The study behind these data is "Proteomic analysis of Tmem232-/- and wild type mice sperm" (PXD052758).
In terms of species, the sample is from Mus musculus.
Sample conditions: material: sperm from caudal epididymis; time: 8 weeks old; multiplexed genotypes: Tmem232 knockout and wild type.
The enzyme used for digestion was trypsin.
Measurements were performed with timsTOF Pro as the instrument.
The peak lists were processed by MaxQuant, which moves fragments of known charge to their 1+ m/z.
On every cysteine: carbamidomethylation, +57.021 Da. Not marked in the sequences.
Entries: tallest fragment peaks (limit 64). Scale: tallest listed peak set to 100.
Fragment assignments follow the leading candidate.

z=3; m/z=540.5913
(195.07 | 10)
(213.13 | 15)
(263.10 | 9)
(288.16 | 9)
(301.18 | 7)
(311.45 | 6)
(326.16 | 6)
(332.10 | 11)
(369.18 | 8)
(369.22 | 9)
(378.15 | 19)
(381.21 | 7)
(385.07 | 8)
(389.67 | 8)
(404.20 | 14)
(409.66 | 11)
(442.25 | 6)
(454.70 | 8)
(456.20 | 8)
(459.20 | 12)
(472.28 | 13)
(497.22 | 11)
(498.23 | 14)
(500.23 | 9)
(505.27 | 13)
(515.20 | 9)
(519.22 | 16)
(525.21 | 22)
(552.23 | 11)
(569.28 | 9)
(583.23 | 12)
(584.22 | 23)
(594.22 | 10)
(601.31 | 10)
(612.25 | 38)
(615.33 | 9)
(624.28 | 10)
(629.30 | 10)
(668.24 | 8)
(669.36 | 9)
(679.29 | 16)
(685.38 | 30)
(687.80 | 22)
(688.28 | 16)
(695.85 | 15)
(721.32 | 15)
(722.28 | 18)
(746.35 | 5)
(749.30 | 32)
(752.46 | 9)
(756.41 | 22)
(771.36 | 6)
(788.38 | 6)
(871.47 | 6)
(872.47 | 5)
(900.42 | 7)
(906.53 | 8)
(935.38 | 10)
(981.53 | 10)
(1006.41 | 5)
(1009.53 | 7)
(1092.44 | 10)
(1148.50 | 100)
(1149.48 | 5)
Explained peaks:
* 685.38 = y6
* 871.47 = y7 +W
* 378.15 = b3 +M[+15.9949]T[-18.0106]F
* 525.21 = b4 +F
* 612.25 = b5 +S
* 749.30 = b6 +H
* 935.38 = b7 +W
* 1148.50 = b9 +VN
* 687.80 = b11^2+ +PE
* 679.29 = b11-NH3^2+
* 497.22 = a4
Match: M[+15.9949]T[-18.0106]FFSHWVNPEVK [45%]; else M[+15.9949]TFFS[-18.0106]HWVNPEVK [35%]; else another sequence or form [20%]
Too few site-determining ions to place the modification firmly.
From protein: Protein SPATA31F3 (Spata31f3, Q80YD3) | Position in protein: 303-315 | Taxon: Mus musculus